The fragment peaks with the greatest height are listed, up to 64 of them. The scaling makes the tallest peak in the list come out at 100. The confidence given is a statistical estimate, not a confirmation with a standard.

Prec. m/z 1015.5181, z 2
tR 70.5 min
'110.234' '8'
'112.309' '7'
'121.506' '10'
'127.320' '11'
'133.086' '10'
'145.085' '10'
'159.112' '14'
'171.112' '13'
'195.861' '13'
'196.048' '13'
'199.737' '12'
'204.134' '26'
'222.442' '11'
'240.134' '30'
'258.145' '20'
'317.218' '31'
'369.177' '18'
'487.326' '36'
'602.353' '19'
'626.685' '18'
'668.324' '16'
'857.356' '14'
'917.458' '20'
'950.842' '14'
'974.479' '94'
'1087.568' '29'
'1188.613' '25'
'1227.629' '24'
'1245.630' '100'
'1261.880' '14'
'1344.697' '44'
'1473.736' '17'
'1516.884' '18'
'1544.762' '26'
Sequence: GISVEAEVGTIGGEEDGIIGK, 99%
Calculated monoisotopic mass: 2029.0215 Da
Error: +0.1 ppm
Share of listed intensity explained: 73%
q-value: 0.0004
Source protein: Fructose-bisphosphate aldolase (fba, P0A4S1)
Species: Streptococcus pneumoniae
Peak annotations:
'110.234' '8' [?]
'112.309' '7' [?]
'121.506' '10' [?]
'127.320' '11' [?]
'133.086' '10' [?]
'145.085' '10' [?]
'159.112' '14' [?]
'171.112' '13' [b2]
'195.861' '13' [?]
'196.048' '13' [?]
'199.737' '12' [?]
'204.134' '26' [y2]
'222.442' '11' [?]
'240.134' '30' [b3-H2O]
'258.145' '20' [b3]
'317.218' '31' [y3]
'369.177' '18' [?]
'487.326' '36' [y5]
'602.353' '19' [y6]
'626.685' '18' [?]
'668.324' '16' [b7-H2O]
'857.356' '14' [?]
'917.458' '20' [y9]
'950.842' '14' [?]
'974.479' '94' [y10]
'1087.568' '29' [y11]
'1188.613' '25' [y12]
'1227.629' '24' [y13-H2O]
'1245.630' '100' [y13]
'1261.880' '14' [?]
'1344.697' '44' [y14]
'1473.736' '17' [y15]
'1516.884' '18' [?]
'1544.762' '26' [y16]

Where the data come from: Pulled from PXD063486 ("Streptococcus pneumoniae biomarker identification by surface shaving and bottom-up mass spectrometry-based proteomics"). Organism of origin: Streptococcus pneumoniae. Experimental condition: strain: CCUG 17113; material: intact cells (surface-shaved peptides); medium: Columbia agar with 5% horse blood; time: 18 h (stationary phase); extract: trypsin surface shaving; method: Orbitrap Fusion Lumos, DDA. Digestion: trypsin.